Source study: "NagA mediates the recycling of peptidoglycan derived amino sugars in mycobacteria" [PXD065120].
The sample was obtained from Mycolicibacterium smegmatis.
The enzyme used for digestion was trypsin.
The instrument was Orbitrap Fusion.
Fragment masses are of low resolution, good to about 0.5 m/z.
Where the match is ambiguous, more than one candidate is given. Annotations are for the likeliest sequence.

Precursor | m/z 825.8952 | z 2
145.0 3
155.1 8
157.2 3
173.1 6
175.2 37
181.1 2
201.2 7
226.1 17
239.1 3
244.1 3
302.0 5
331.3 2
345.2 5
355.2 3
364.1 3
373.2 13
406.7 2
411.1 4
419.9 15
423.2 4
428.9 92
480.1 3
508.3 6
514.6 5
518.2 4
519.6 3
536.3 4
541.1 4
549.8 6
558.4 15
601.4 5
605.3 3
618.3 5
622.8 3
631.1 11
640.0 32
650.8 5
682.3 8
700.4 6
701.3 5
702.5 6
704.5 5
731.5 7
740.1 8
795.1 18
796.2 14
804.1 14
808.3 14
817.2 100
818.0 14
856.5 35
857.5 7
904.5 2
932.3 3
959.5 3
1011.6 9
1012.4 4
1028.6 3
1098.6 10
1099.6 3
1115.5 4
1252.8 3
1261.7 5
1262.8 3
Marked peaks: 175.2 is y1 +R | 331.3 is y2 +R | 618.3 is y5 +SSI | 856.5 is y7 +HT | 428.9 is y7²⁺ | 1028.6 is y9 +GD | 1115.5 is y10 +S | 558.4 is y10²⁺ | 640.0 is y11²⁺ +Y | 704.5 is y12²⁺ +E | 740.1 is y13²⁺ +A | 173.1 is b2 +AT | 244.1 is b3 +A | 373.2 is b4 +E | 536.3 is b5 +Y | 932.3 is b9 | 157.2 is y1-H2O | 601.4 is y5-NH3 | 419.9 is y7-H2O²⁺ | 1011.6 is y9-NH3 | 1098.6 is y10-NH3 | 1261.7 is y11-NH3 | 631.1 is y11-H2O²⁺ | 155.1 is b2-H2O | 226.1 is b3-H2O | 355.2 is b4-H2O | 518.2 is b5-H2O | 605.3 is b6-H2O | 345.2 is a4 | 508.3 is a5 | 904.5 is a9 | 817.2 is p-H2O²⁺ | 857.5 is y7 M+1 | 1012.4 is y9-NH3 M+1 | 1099.6 is y10-NH3 M+1 | 1262.8 is y11-NH3 M+1
Putative peptide: ATAEYSGDHTSSIRR
Probability correct: 0.99
Modifications: none
Elemental formula: C67H107N23O26
Calculated monoisotopic mass: 1649.7758 Da
Matched intensity: 74%
Backbone bonds with an ion: 10 of 14